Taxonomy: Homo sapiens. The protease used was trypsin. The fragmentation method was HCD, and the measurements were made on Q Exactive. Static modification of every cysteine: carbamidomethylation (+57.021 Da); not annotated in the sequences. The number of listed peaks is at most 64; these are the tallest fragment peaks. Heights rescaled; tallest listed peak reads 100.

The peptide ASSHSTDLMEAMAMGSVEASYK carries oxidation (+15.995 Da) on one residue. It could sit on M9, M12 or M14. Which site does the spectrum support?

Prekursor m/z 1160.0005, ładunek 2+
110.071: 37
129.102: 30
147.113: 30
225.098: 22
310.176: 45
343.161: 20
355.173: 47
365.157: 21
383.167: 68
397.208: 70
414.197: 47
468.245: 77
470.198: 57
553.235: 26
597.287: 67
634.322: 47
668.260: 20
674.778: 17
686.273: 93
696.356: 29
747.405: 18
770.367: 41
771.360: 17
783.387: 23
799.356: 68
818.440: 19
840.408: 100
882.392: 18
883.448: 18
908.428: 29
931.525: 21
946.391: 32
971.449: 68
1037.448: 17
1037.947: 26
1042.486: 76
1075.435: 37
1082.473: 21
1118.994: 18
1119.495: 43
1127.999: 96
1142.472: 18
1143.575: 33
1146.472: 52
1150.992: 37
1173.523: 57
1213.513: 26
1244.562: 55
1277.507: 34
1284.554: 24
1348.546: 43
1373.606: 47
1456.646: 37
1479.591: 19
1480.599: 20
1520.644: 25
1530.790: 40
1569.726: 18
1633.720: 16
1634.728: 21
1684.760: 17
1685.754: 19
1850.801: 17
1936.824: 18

Fits M9, not M12: b11 at 1146.472, y11 at 1173.523 and y12 at 1244.562. It is M9, and not M14, that fits y9 at 971.449, y10 at 1042.486 and y11 at 1173.523. So it is M9: ASSHSTDLM[Oxidation]EAMAMGSVEASYK.

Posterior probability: 99%
Peaks accounted for: y1 +K at 147.113, y2 +Y at 310.176, y3 +S at 397.208, y4 +A at 468.245, y5 +E at 597.287, y6 +V at 696.356, y7 +S at 783.387, y8 +G at 840.408, y9 +M at 971.449, y10 +A at 1042.486, y11 +M at 1173.523, y12 +A at 1244.562, y13 +E at 1373.606, y14 +M[Oxidation] at 1520.644, y15 +L at 1633.720, y18 +STD at 1936.824, y19(2+) +H at 1037.448, b4 at 383.167, b5 +S at 470.198, b7 +TD at 686.273, b8 +L at 799.356, b9 +M[Oxidation] at 946.391, b10 +E at 1075.435, b11 +A at 1146.472, b12 +M at 1277.507, b13 +A at 1348.546, b13(2+) at 674.778, b14 +M at 1479.591, y1-18 at 129.102, y14-64 at 1456.646, y15-64 at 1569.726, y16-64 at 1684.760, b4-18 at 365.157, b6-18 at 553.235, b7-18 at 668.260, b9-64 at 882.392, b11-64 at 1082.473, b12-64 at 1213.513, b13-64 at 1284.554, a4 at 355.173, a8 at 771.360, p-64(2+) at 1127.999, p-18(2+) at 1150.992, internal SH at 225.098, imm. H at 110.071, y19(2+)+i at 1037.947, b14+i at 1480.599, y15+i at 1634.728, y16-64+i at 1685.754